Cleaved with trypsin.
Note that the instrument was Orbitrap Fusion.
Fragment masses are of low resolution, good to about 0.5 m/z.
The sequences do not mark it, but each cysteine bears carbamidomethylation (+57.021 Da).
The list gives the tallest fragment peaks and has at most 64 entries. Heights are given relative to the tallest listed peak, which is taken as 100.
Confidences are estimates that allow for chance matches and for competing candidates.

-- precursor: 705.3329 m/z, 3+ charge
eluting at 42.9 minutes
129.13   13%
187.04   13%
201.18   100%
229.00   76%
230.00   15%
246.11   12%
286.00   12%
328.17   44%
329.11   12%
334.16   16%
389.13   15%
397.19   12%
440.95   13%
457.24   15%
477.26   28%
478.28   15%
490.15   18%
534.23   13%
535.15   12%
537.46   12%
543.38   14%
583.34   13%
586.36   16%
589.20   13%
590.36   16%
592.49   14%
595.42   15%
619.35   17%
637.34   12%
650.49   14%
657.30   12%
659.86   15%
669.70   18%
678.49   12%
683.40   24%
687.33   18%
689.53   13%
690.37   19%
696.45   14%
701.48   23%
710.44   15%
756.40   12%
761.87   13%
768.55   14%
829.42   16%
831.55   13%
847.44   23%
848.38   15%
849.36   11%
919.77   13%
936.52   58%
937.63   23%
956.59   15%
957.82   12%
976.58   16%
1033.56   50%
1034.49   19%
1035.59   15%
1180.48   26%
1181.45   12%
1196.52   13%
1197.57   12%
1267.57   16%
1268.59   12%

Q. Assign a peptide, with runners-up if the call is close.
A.
1. DIVVSVM[Oxidation]SSM[Oxidation]GEEQICAVK (very strong)

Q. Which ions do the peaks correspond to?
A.
- 129.13: y1-H2O
- 201.18: a2
- 229.00: b2
- 246.11: y2
- 328.17: b3
- 477.26: y4
- 590.36: y5
- 595.42: b6-H2O
- 829.42: b8-H2O or y7-H2O
- 847.44: y7 or b8
- 976.58: y8
- 1033.56: y9
- 1034.49: y9 13C
- 1180.48: y10
- 1181.45: y10 13C
- 1267.57: y11 or b12

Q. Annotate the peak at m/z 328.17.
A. Assignment for m/z 328.17: b3, i.e. the first 3 residues (DIV), charge 1+.

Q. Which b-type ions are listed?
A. b2 and b3.

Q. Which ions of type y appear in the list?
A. y2, y4, y5, y8, y9 and y10.